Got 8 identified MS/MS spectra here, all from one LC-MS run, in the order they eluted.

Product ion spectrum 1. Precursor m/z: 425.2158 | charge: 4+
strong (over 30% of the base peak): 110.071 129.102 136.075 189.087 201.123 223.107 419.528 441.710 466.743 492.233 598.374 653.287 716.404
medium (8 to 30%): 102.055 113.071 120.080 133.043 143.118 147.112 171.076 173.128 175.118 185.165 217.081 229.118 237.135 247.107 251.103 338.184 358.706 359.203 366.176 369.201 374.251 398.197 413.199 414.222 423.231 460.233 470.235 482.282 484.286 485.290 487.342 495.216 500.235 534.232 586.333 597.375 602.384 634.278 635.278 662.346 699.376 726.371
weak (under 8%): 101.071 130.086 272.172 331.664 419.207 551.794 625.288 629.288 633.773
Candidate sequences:
  VHEETGISENDIAKR - very high, 99%
Molecular formula: C70H116N22O27
Mass error: -2.3 ppm
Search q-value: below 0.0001
Precursor neutral mass: 1696.834 Da
Peak labels:
immonium E 102.055
immonium H 110.071
y1 175.118
b2 237.135
a3 338.184
y6++ 358.706
b3 366.176
y3 374.251
y7-H2O++ 414.222
y7++ 423.231
y8++ 466.743
b4 495.216
y10++ 551.794
b6-H2O 635.278
b6 653.287
y6-NH3 699.376
y6 716.404

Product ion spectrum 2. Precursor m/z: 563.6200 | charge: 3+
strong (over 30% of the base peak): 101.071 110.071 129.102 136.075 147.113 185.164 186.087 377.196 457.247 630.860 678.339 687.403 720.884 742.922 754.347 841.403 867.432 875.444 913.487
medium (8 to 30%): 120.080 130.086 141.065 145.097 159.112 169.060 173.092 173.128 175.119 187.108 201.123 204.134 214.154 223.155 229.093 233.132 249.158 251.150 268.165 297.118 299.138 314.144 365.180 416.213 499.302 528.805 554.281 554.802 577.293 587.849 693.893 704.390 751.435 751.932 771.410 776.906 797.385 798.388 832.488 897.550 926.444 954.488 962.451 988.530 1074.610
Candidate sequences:
  M[Oxidation]TGC[Carbamidomethyl]QIRPIVTPDGK - high, 90%
Molecular formula: C70H121N21O23S2
Mass error: -0.2 ppm
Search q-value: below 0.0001
Precursor neutral mass: 1687.838 Da
Peak labels:
immonium Q 101.071
y1-H2O 129.102
y1-NH3 130.086
y1 147.113
y2-NH3 187.108
y2 204.134
y4 416.213
y13++ 720.884
y14++ 771.410
Probably co-isolated: ATIYTSDSLR (2+), giving b2 173.092, y1 175.119, y5 577.293, y6 678.339, y7 841.403, y8 954.488

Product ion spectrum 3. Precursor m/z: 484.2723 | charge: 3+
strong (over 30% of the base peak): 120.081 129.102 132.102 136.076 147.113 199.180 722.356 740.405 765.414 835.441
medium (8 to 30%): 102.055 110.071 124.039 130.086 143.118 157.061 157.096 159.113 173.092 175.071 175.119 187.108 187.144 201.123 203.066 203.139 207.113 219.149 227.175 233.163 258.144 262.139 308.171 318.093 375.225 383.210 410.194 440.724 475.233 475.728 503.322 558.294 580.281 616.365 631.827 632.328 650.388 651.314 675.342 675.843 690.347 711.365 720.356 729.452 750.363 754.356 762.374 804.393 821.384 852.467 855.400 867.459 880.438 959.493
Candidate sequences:
  AVHGTNAALKEVGAL - very high, 99%
Molecular formula: C63H107N19O20
Mass error: +0.8 ppm
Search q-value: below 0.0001
Precursor neutral mass: 1449.795 Da
Peak labels:
immonium E 102.055
immonium H 110.071
y1 132.102
a2 143.118
y2 203.139
b3 308.171
b6 580.281
y6 616.365
b7 651.314
b8 722.356
y7 729.452
b9 835.441

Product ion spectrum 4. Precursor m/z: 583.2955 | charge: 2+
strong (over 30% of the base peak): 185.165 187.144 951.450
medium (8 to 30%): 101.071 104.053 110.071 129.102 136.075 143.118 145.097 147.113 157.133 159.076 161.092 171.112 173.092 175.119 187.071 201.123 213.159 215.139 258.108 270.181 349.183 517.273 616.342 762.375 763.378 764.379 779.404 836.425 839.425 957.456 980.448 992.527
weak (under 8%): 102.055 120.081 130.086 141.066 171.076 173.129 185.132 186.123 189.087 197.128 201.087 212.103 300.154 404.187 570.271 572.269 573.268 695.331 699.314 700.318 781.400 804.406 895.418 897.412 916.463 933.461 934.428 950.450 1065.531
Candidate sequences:
  TLDGYVINDR - very high, 99%
Molecular formula: C50H80N14O18
Mass error: -0.9 ppm
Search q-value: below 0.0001
Precursor neutral mass: 1164.576 Da
Peak labels:
immonium Y 136.075
y1 175.119
internal VI-CO 185.165
a2 187.144
b2-H2O 197.128
internal VI 213.159
b2 215.139
y3 404.187
y4 517.273
y5 616.342
y6-NH3 762.375
y6 779.404
y7 836.425
y8-NH3 934.428
y8 951.450

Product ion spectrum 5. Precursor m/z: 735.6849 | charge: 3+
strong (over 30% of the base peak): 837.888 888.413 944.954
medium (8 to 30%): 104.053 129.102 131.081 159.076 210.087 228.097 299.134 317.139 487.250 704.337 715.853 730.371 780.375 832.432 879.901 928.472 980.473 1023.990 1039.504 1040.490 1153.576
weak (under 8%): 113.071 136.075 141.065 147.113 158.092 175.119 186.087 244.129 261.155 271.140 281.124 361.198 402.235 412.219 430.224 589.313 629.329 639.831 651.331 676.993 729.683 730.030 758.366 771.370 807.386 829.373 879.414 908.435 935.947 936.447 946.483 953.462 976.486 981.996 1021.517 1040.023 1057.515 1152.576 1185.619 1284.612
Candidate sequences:
  GTSALTDEENNQIKDEVWR - very high, 99%
Molecular formula: C92H145N27O36
Mass error: -0.8 ppm
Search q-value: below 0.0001
Precursor neutral mass: 2204.033 Da
Peak labels:
a2 131.081
b2-H2O 141.065
y1-NH3 158.092
b2 159.076
y1 175.119
b3-H2O 228.097
b4-H2O 299.134
y2 361.198
b5-H2O 412.219
y4 589.313
y10++ 651.331
y5 704.337
y11++ 715.853
precursor-H2O+++ 729.683
y12-H2O++ 771.370
y12++ 780.375
y13-NH3++ 829.373
y6 832.432
y13++ 837.888
y14-H2O++ 879.414
y14-NH3++ 879.901
y14++ 888.413
y15-H2O++ 935.947
y15-NH3++ 936.447
y15++ 944.954
y16++ 980.473
y17++ 1023.990
Probably co-isolated: KDSEYLATLKEGIEAAPENK (3+), giving y1 147.113, b2 244.129, y2 261.155, y4 487.250, y6 629.329, y7 758.366, b7 807.386, b8 908.435, y9 928.472, b9 1021.517, y10 1057.515

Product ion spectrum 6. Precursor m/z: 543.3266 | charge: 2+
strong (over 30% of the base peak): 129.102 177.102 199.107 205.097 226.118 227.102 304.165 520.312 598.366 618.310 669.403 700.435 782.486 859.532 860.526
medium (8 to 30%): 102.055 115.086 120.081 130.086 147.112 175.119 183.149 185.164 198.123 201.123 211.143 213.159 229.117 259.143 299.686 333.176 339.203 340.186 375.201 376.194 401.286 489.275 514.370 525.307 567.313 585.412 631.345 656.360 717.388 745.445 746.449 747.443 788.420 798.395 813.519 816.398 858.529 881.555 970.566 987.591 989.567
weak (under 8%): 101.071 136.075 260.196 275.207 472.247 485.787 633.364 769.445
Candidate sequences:
  GFVIAPIVNR - very high, 99%
Molecular formula: C51H84N14O12
Mass error: -0.6 ppm
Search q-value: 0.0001
Precursor neutral mass: 1084.639 Da
Peak labels:
immonium F 120.081
y1 175.119
a2 177.102
b2 205.097
y5++ 299.686
b3 304.165
y5 598.366
y6 669.403
y7 782.486
y8 881.555
Probably co-isolated: IKDDAIIAAVELSNR (3+), giving y3 376.194, y4 489.275, b6 656.360, y6 717.388, b7 769.445, y7 788.420

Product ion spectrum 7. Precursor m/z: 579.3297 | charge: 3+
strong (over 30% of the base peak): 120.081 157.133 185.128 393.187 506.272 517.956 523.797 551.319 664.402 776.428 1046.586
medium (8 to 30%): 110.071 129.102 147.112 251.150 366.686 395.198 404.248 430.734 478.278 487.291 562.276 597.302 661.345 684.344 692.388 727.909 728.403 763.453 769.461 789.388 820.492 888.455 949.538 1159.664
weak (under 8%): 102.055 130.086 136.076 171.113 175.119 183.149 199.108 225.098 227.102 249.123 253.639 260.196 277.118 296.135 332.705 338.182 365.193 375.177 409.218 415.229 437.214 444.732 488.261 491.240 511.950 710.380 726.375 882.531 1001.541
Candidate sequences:
  ALPASHLPEGVIFGSLK - very high, 99%
Molecular formula: C81H130N20O22
Mass error: +0.2 ppm
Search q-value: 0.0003
Precursor neutral mass: 1734.967 Da
Peak labels:
immonium E 102.055
immonium H 110.071
immonium F 120.081
y1-H2O 129.102
y1-NH3 130.086
y1 147.112
a2 157.133
b2 185.128
internal PE-CO 199.108
internal SH 225.098
internal PE 227.102
internal HL 251.150
y2 260.196
internal ASH 296.135
y6++ 332.705
internal SHL 338.182
internal PASH 393.187
y4 404.248
internal ASHL 409.218
internal PASHL 506.272
y15+++ 517.956
y10++ 523.797
y5 551.319
y6 664.402
y13++ 692.388
y14++ 727.909
y15++ 776.428
y8 820.492
y9 949.538
y10 1046.586
y11 1159.664

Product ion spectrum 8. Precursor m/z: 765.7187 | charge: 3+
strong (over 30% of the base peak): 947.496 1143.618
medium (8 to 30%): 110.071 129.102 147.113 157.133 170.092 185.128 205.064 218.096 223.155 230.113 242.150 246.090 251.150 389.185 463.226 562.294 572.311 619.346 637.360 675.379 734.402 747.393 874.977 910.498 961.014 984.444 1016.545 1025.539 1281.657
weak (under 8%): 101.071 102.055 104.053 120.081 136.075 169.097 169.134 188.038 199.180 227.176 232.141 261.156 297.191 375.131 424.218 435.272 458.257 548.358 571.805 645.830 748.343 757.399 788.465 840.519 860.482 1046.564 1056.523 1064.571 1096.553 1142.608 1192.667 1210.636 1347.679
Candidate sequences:
  NMETATDVAAVKEGVELIYNK - high, 90%
Molecular formula: C99H163N25O35S
Mass error: -5.3 ppm
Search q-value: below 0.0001
Precursor neutral mass: 2294.134 Da
Peak labels:
immonium E 102.055
immonium M 104.053
y1-H2O 129.102
immonium Y 136.075
y1 147.113
a2 218.096
internal VAA 242.150
b2 246.090
y2 261.156
b3 375.131
y3 424.218
y11-H2O++ 637.360
y7-H2O 860.482
y16++ 874.977
y17++ 910.498
y18++ 961.014
y19-H2O++ 1016.545
y19++ 1025.539
y9-H2O 1046.564
y9 1064.571
y10 1192.667
Probably co-isolated: AMSDAGLSNSDIDEVILVGGSSR (3+), giving y5 463.226, y6 562.294, y7 675.379, y8 788.465

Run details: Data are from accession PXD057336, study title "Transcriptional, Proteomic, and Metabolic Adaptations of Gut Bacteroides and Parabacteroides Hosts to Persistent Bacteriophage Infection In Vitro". The proteins underwent trypsin digestion. MS2 spectra: HCD, acquired on Orbitrap Exploris 480.